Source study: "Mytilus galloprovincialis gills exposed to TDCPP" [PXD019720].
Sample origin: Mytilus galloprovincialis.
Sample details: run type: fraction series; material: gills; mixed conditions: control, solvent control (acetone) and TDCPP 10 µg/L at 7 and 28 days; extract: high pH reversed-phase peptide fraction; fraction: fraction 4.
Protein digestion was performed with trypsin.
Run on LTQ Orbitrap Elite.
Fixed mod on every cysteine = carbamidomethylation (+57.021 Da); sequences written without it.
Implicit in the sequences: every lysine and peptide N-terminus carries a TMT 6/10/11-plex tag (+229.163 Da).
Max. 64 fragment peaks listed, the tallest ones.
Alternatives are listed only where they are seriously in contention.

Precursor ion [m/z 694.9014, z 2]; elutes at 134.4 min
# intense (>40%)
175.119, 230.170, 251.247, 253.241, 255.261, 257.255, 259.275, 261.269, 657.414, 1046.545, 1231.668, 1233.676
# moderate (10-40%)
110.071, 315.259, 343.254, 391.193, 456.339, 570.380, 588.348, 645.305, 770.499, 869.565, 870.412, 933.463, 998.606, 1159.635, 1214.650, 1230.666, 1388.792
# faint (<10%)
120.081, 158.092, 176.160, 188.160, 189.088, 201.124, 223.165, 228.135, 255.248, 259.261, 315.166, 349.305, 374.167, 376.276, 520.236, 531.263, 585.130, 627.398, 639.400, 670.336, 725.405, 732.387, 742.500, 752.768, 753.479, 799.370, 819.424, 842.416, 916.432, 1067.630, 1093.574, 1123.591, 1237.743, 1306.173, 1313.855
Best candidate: LLNSLVESER, 0.99
Modified residues: only the fixed ones; Monoisotopic mass: 1387.7874 Da; Precursor error: +0.6 ppm; Matched intensity: 35%; Bonds covered: 8 of 9; From protein: Coiled-coil domain-containing protein 40 (MGAL_10B003440, A0A8B6EYH3); Organism: Mytilus galloprovincialis
Explained peaks: 158.092 [y1-NH3], 175.119 [y1], 230.170 [intact tag], 315.166 [int. LNS], 315.259 [a1], 343.254 [b1], 374.167 [y3-NH3], 391.193 [y3], 456.339 [b2], 520.236 [y4], 570.380 [b3], 639.400 [b4-H2O], 657.414 [b4], 732.387 [y6], 742.500 [a5], 770.499 [b5], 819.424 [y7], 869.565 [b6], 916.432 [y8-NH3], 933.463 [y8], 998.606 [b7], 1046.545 [y9], 1067.630 [b8-H2O], 1388.792 [precursor]